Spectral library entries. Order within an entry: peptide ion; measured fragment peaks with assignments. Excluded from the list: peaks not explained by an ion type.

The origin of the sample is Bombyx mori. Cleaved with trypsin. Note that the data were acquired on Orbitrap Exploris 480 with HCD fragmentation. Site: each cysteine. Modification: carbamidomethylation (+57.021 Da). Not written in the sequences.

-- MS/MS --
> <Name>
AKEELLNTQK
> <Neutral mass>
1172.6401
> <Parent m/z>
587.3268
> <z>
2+
| m/z | Abundance % | annotation |
| ----- | ----- | ----- |
| 129.103 | 100 | y1-H2O |
| 130.087 | 11 | y1-NH3 |
| 147.113 | 22 | y1 |
| 183.113 | 6 | b2-NH3 |
| 200.140 | 16 | b2 |
| 258.145 | 5 | y2-NH3 |
| 329.182 | 6 | b3 |
| 358.210 | 4 | y3-H2O |
| 376.221 | 7 | y3 |
| 490.263 | 10 | y4 |
| 551.810 | 8 | y9++ |
| 578.326 | 4 | parent-H2O++ |
| 578.810 | 7 | parent-NH3++ |
| 603.349 | 9 | y5 |
| 716.432 | 9 | y6 |
| 845.475 | 11 | y7 |
| 956.514 | 5 | y8-H2O |
| 974.518 | 29 | y8 |
Probability: 99%

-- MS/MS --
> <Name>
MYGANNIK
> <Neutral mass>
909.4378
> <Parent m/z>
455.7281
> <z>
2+
| m/z | Abundance % | annotation |
| ----- | ----- | ----- |
| 104.053 | 87 | M immonium |
| 129.103 | 60 | y1-H2O |
| 130.087 | 20 | y1-NH3 |
| 136.076 | 100 | Y immonium |
| 147.113 | 32 | y1 |
| 228.135 | 7 | int. NI |
| 229.093 | 8 | int. NN |
| 260.197 | 9 | y2 |
| 267.117 | 89 | a2 |
| 357.152 | 15 | int. GANN |
| 488.285 | 7 | y4 |
| 616.345 | 71 | y6 |
| 779.408 | 36 | y7 |
Probability: 99%

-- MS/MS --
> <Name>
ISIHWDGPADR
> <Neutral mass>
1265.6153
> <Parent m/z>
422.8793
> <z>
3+
| m/z | Abundance % | annotation |
| ----- | ----- | ----- |
| 158.092 | 3 | y1-NH3 |
| 159.092 | 11 | W immonium |
| 173.129 | 36 | a2 |
| 175.119 | 44 | y1 |
| 201.124 | 7 | b2 |
| 223.155 | 5 | int. IH-CO |
| 229.623 | 8 | y4++ |
| 251.150 | 12 | int. IH |
| 273.120 | 4 | y2-NH3 |
| 296.152 | 16 | int. HW-CO |
| 320.172 | 30 | int. SIH-H2O |
| 324.147 | 17 | int. HW |
| 338.183 | 43 | int. SIH |
| 361.183 | 12 | y3 |
| 439.174 | 10 | int. HWD |
| 451.266 | 3 | b4 |
| 458.236 | 16 | y4 |
| 468.214 | 11 | y8-H2O++ |
| 477.216 | 80 | y8++ |
| 497.246 | 4 | y5-H2O |
| 515.259 | 100 | y5 |
| 568.269 | 4 | y10-H2O++ |
| 577.272 | 9 | y10++ |
| 612.273 | 3 | y6-H2O |
| 630.285 | 54 | y6 |
| 798.349 | 4 | y7-H2O |
| 816.365 | 88 | y7 |
| 953.426 | 14 | y8 |
Probability: 99%

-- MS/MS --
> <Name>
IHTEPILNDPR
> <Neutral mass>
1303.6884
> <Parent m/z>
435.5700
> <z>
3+
| m/z | Abundance % | annotation |
| ----- | ----- | ----- |
| 158.093 | 11 | y1-NH3 |
| 175.119 | 100 | y1 |
| 251.151 | 13 | b2 |
| 272.172 | 78 | y2 |
| 481.242 | 13 | b4 |
| 614.327 | 8 | y5 |
| 691.380 | 6 | b6 |
Probability: 99%